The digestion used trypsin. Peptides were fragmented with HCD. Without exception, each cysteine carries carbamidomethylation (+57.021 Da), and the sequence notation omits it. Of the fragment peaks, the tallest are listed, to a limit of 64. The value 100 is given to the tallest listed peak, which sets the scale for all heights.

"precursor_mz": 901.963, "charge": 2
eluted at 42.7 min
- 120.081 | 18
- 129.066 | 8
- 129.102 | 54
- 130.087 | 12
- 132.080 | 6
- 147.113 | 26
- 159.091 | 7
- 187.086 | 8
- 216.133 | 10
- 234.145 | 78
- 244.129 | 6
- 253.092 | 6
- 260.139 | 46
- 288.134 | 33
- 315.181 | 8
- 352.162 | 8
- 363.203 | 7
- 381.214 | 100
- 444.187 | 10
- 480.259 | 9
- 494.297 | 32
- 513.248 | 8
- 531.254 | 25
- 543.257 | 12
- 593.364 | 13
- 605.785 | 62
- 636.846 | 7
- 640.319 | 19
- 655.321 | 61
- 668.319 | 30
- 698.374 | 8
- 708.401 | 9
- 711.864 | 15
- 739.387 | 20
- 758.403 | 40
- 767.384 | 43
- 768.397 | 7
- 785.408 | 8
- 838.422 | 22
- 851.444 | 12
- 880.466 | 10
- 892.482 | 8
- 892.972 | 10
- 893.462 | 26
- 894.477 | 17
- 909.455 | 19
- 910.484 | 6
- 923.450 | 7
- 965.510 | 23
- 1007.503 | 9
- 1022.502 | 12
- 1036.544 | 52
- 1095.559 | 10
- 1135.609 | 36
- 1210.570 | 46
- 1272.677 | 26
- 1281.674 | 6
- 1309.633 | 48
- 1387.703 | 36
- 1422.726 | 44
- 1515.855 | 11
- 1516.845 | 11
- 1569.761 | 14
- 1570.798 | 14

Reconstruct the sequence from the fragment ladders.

The precursor ion (m/z 901.963, charge 2+) has a neutral mass of 1801.911 Da.

The y-ion series, read from the C-terminus, with a start of 19.018 (water plus a proton):
y1 147.113: +128.095 = K
y2 234.145: +87.032 = S
y3 381.214: +147.069 = F
y4 494.297: +113.083 = L/I
y5 593.364: +99.067 = V
y6 708.401: +115.037 = D
y7 894.477: +186.076 = W
y8 965.510: +71.033 = A
y9 1036.544: +71.034 = A
y10 1135.609: +99.065 = V
y11 1272.677: +137.068 = H
y12 1387.703: +115.026 = D
From the final y ion to the whole peptide (MH+): 415.22 = a gap of unknown composition

b series | from N-terminus | start H+ (1.007):
b2 288.134: +287.127 = a gap (could be M + R, or T + W, in either order)
b4 531.254: +243.120 = a gap (could be D + K, or G + W, or R + S, in either order)
b5 668.319: +137.065 = H
b6 767.384: +99.065 = V
b7 838.422: +71.038 = A
b8 909.455: +71.033 = A
b10 1210.570: +301.115 = a gap (could be D + W, in either order)
b11 1309.633: +99.063 = V
b12 1422.726: +113.093 = L/I
Between the last b ion and the whole peptide (MH+ - H2O): 362.18 = a gap of unknown composition

Across the two ladders, b 288.134 to the complement of y 1387.703: 128.09 = K

What the steps support is [287.127 Da]KDHVAAWDVLFSK; they leave the rest open. L = Leu or Ile.

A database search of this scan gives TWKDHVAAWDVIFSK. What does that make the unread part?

287.127 Da is TW, whose residues add up to 287.127.
Its calculated mass is 1801.915 Da, and the precursor gives 1801.911.

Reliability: 99%
Annotated peaks:
120.081: imm. F
129.102: y1-H2O
130.087: y1-NH3
147.113: y1
159.091: imm. W
216.133: y2-H2O
234.145: y2
244.129: int. KD
253.092: int. DH
260.139: a2
288.134: b2
315.181: int. WK
352.162: int. DHV
363.203: y3-H2O
381.214: y3
444.187: int. AAWD
480.259: int. KDHV
494.297: y4
513.248: b4-H2O
531.254: b4
593.364: y5
605.785: b10++
636.846: y11++
640.319: a5
655.321: b11++
668.319: b5
708.401: y6
711.864: b12++
739.387: a6
758.403: y13++
767.384: b6
785.408: b13++
838.422: b7
851.444: y14++
892.972: p-H2O++
893.462: p-NH3++
894.477: y7
909.455: b8
965.510: y8
1036.544: y9
1135.609: y10
1210.570: b10
1272.677: y11
1309.633: b11
1387.703: y12
1422.726: b12